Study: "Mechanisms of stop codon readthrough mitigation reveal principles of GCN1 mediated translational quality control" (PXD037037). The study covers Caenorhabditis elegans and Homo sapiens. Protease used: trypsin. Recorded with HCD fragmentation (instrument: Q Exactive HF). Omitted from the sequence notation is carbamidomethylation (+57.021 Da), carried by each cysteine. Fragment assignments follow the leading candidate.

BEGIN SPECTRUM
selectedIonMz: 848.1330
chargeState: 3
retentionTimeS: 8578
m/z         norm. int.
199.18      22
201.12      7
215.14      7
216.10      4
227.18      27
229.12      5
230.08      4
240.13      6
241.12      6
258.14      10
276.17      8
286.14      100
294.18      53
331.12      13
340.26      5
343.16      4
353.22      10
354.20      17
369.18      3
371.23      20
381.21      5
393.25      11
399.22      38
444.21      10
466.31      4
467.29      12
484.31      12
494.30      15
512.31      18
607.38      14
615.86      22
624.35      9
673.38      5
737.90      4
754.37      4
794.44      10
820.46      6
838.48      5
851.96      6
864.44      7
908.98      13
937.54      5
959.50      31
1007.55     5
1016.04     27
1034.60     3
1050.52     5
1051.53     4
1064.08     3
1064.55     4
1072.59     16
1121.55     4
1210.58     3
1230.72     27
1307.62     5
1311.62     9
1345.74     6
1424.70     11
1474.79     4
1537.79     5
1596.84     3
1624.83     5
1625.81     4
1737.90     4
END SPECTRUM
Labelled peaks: int LL-CO (199.18); int TV (201.12); int LT (215.14); int TN (216.10); int LL (227.18); int DL (229.12); int ND (230.08); a3+ (258.14); y2-H2O+ (276.17); b3+ (286.14); y2+ (294.18); int TND (331.12); int LLL (340.26); int NDL (343.16); a4+ (371.23); b4-H2O+ (381.21); y3+ (393.25); b4+ (399.22); int LTND (444.21); a5+ (484.31); y4+ (494.30); b5+ (512.31); y5+ (607.38); y11++ (615.86); int PVRVGD (624.35); y12++ (673.38); y13++ (737.90); y14++ (794.44); y15++ (851.96); y16++ (908.98); y17++ (959.50); y18++ (1016.04); y9+ (1034.60); y19-NH3++ (1064.08); y19++ (1072.59); y11+ (1230.72); y12+ (1345.74); y13+ (1474.79)
Best hit: GDLLLLTNDLEDPVRVGDITVFK (99%)
Chemical formula: C114H188N28O37
Theoretical neutral mass: 2541.3690 Da
Mass error: +3.2 ppm
Protein's organism: Caenorhabditis elegans
Order taken from the database: G1-L3, P13-V14, R15-D18, F22-K23